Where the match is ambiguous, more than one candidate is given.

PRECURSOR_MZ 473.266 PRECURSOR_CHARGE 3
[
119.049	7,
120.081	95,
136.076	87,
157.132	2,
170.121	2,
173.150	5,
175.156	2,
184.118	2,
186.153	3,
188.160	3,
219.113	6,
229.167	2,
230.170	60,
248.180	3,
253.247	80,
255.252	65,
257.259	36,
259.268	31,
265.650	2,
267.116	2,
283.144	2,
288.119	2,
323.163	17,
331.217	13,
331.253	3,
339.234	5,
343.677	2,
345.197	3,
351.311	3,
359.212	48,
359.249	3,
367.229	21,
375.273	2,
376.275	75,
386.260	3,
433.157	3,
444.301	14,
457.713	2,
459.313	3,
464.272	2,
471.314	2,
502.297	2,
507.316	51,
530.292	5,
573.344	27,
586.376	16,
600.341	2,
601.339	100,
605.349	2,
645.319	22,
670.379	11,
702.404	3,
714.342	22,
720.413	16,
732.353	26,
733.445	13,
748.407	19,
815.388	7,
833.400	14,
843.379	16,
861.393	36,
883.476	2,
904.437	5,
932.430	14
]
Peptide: [TMT6plex]-ELEFYMK[TMT6plex] [good, 90%]
Explained intensity: 54%
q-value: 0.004
Protein's organism: Pisum sativum
Neutral mass: 1416.776 Da
Order not shown by the fragments: L2-E3
Peaks accounted for: [(376.275, "y1"), (507.316, "y2"), (670.379, "y3"), (530.292, "y6²⁺"), (359.212, "b1"), (601.339, "b3"), (748.407, "b4"), (359.249, "y1-NH3"), (331.217, "a1"), (444.301, "a2"), (573.344, "a3"), (720.413, "a4"), (120.081, "imm(F)"), (136.076, "imm(Y)"), (230.170, "whole tag")]

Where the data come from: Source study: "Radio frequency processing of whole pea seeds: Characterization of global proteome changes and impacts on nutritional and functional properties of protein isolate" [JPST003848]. Organism of origin: Lathyrus oleraceus subsp. oleraceus. Conditions of this sample: material: seed protein isolate. The sample was digested using trypsin. Spectra from Q Exactive.